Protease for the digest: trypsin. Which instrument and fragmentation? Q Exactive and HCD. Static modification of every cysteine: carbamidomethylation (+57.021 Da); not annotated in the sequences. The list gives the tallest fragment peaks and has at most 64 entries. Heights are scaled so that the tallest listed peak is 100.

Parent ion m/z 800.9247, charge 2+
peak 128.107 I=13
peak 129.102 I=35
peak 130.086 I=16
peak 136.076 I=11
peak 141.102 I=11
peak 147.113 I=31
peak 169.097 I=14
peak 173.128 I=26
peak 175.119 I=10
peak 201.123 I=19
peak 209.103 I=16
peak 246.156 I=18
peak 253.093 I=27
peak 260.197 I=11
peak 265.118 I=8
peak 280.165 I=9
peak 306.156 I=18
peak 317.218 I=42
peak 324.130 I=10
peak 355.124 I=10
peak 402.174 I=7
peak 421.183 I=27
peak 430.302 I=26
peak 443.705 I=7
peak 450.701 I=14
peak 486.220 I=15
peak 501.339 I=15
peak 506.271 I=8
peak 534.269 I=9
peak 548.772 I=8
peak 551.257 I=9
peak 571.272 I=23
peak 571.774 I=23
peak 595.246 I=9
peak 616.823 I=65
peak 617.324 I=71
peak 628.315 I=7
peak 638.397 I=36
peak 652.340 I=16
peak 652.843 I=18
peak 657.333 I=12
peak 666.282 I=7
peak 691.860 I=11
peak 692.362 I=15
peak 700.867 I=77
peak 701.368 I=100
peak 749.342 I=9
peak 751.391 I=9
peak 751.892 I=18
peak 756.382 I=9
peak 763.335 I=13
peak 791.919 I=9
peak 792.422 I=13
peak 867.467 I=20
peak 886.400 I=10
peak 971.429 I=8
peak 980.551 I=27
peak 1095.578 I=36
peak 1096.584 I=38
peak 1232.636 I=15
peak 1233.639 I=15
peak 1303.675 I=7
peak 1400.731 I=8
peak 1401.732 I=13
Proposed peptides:
#1 VTPAHDINDHALGLK - firm, 99%
Modifications: none | Calculated monoisotopic mass: 1599.8369 Da | Precursor error: -1.3 ppm | Bond coverage: 13 of 14 | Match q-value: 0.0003 | Order not fixed by the main ion series: N8-D9
Fragment ions: 129.102 -> y1-H2O; 130.086 -> y1-NH3; 141.102 -> internal PA-CO; 147.113 -> y1; 169.097 -> internal PA; 173.128 -> a2; 201.123 -> b2; 209.103 -> internal AH; 253.093 -> internal HD; 260.197 -> y2; 280.165 -> b3-H2O; 306.156 -> internal PAH; 317.218 -> y3; 324.130 -> internal AHD; 421.183 -> internal PAHD; 430.302 -> y4; 501.339 -> y5; 506.271 -> b5; 534.269 -> internal PAHDI; 616.823 -> y11++; 617.324 -> y11++ iso1; 638.397 -> y6; 652.340 -> y12++; 652.843 -> y12++ iso1; 691.860 -> y13-H2O++; 692.362 -> y13-H2O++ iso1; 700.867 -> y13++; 701.368 -> y13++ iso1; 751.391 -> y14++; 791.919 -> p-H2O++; 792.422 -> p-H2O++ iso1; 867.467 -> y8; 980.551 -> y9; 1095.578 -> y10; 1096.584 -> y10 iso1; 1232.636 -> y11; 1233.639 -> y11 iso1; 1303.675 -> y12; 1400.731 -> y13